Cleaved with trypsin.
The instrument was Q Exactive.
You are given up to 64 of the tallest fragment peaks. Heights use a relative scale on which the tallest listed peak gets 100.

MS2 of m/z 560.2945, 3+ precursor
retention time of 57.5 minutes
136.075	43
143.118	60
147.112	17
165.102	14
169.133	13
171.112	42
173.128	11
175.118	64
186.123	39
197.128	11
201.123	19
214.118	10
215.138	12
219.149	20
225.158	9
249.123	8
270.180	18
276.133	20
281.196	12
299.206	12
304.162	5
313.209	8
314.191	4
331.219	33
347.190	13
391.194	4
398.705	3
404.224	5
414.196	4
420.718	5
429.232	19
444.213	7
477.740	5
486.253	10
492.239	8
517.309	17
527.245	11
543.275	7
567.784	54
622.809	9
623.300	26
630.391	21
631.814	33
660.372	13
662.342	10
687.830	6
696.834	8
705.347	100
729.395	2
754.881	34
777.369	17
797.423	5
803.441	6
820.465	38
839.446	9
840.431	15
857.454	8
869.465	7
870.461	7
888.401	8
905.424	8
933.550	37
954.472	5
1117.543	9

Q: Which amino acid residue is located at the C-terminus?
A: Residue: arginine (R).

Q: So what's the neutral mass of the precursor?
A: In daltons, 1677.862, from (m/z − 1.00728) × 3.

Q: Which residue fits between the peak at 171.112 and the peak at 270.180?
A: Taking the difference yields 99.068, in agreement with valine (V), residue mass 99.068.

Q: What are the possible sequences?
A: GLVFQYNPVTNDRR
Est. probability: 99%

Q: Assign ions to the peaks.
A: 136.075 is imm. Y; 143.118 is a2; 169.133 is int(PV-CO); 171.112 is b2; 173.128 is int(VT-CO); 175.118 is y1; 197.128 is int(PV); 201.123 is int(VT); 270.180 is b3; 276.133 is int(FQ); 313.209 is y2-H2O; 314.191 is y2-NH3; 331.219 is y2; 420.718 is y7-NH3 2+; 429.232 is y7 2+; 477.740 is y8-NH3 2+; 486.253 is y8 2+; 527.245 is int(PVTND); 567.784 is y9 2+; 622.809 is y10-H2O 2+; 623.300 is y10-NH3 2+; 631.814 is y10 2+; 696.834 is y11-NH3 2+; 705.347 is y11 2+; 754.881 is y12 2+; 839.446 is y7-H2O; 840.431 is y7-NH3; 857.454 is y7; 954.472 is y8-NH3; 1117.543 is y9-NH3

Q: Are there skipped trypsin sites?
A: Yes; the enzyme missed 1, after R13.

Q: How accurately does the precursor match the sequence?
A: Compared with the calculated m/z (560.2935), the error amounts to +1.8 ppm.

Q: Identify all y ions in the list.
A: y1, y2, y7, y8, y9, y10, y11 and y12.